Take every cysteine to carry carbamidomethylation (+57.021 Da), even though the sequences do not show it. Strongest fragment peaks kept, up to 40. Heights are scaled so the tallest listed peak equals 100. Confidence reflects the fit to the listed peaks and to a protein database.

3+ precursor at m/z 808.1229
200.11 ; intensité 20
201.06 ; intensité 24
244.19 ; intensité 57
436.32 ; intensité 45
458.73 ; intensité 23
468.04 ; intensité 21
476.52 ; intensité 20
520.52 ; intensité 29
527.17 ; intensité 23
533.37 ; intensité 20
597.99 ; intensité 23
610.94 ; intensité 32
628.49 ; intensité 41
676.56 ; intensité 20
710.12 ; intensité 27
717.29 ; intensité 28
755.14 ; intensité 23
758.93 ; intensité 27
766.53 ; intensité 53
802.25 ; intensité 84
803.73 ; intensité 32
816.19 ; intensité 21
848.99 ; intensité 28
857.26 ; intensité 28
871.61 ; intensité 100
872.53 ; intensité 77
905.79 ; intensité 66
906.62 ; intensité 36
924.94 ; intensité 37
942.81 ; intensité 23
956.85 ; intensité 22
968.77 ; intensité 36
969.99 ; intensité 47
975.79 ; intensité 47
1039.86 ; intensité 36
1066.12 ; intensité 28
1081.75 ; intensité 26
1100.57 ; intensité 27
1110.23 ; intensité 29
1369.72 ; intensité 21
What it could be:
* AEATLKLLQAQGVEVPSKDSLPK (0.90)
Chemical formula: C107H184N28O35; Theoretical neutral mass: 2421.3479 Da; Matched intensity: 34%; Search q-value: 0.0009; Protein match: Eukaryotic translation initiation factor 5B (EIF5B, O60841); Organism: Homo sapiens; Observed mass: 2421.347 Da; Residues the ladder does not order: A1-E2, A3-Q9, G12-V15, P16-L21, P22-K23
Matched peaks: 201.06: b2+, 244.19: y2+, 436.32: y8++, 520.52: b10++, 628.49: y12++, 802.25: precursor-H2O+++, 816.19: b16-H2O++, 871.61: y8+, 968.77: b9+, 1039.86: b10+

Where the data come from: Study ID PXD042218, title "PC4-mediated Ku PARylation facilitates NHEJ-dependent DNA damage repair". This one is from Homo sapiens. The study asks how the transcriptional cofactor PC4 promotes non-homologous end joining DNA repair and radioresistance in hepatocellular carcinoma cells. Endogenous PC4 was immunoprecipitated from Huh7 cells and its interacting proteins were identified by LC-MS/MS. Sample conditions: strain: Huh7; material: cell lysate; treatment: immunoprecipitation with anti-PC4 antibody; extract: anti-PC4 immunoprecipitate. The sample was digested using trypsin. The fragmentation method was HCD, and the measurements were made on Orbitrap Fusion. Fragment m/z values are accurate only to about 0.5.